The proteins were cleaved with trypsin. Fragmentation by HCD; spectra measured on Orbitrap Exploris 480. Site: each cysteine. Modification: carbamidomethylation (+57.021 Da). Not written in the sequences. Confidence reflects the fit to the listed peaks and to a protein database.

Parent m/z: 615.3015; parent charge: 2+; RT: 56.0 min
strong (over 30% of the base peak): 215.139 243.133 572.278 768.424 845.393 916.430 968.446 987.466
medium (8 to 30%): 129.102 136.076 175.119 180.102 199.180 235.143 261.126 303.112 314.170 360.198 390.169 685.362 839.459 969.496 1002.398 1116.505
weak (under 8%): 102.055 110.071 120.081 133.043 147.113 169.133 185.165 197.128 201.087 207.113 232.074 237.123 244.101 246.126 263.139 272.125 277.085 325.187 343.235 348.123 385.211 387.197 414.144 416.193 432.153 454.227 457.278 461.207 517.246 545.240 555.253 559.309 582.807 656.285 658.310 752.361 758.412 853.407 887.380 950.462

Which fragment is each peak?
y1	175.119
y3	360.198
y5	572.278
y6	685.362
y7	845.393
y8	916.430
y9	987.466
y10	1116.505
b2	243.133
b3	314.170
b4	385.211
b5	545.240
y5-NH3	555.253
a2	215.139
a5	517.246
internal EA	201.087
internal AC	232.074
internal EAA	272.125
internal AAC	303.112
internal AACI	416.193
internal EAAC	432.153
immonium E	102.055
immonium C(cam)	133.043

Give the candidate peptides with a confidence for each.
IEAACIPDNAR
Match confidence: 0.99
Alternatives: none found

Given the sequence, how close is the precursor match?
Compared with the calculated m/z (615.3008), the error amounts to +1.2 ppm.

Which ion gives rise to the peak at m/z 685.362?
The signal at m/z 685.362 corresponds to y6, namely the last 6 residues (IPDNAR), charge 1+.

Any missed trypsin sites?
No, none.